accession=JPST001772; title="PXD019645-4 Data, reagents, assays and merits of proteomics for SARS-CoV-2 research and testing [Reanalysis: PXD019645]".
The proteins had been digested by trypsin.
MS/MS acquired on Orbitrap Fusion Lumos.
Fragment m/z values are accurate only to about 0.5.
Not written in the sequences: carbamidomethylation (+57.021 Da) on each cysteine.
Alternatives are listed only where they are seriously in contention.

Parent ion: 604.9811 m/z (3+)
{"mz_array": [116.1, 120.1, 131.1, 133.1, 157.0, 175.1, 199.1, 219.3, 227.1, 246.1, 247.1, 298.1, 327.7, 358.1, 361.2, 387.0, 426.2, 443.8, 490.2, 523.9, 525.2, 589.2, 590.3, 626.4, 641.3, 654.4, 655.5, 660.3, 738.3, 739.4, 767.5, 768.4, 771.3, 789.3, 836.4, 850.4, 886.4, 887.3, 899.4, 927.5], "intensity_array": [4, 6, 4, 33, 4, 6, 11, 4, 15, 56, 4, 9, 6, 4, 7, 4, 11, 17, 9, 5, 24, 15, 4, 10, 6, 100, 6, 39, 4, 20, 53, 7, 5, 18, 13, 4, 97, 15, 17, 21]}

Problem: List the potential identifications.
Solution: RVIGVELCPEAVEDAR
Estimated confidence: near certain, 99%

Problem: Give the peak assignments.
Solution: 175.1: y1; 246.1: y2; 361.2: y3; 490.2: y4; 589.2: y5; 660.3: y6; 789.3: y7; 886.4: y8; 443.8: y8²⁺; 523.9: y9²⁺; 426.2: b4; 525.2: b5; 654.4: b6; 327.7: b6²⁺; 767.5: b7; 927.5: b8; 157.0: y1-H2O; 771.3: y7-H2O; 626.4: a6; 739.4: a7; 899.4: a8; 590.3: y5+i; 655.5: b6+i; 768.4: b7+i; 887.3: y8+i

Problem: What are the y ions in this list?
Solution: y1, y2, y3, y4, y5, y6, y7, y8 and y9.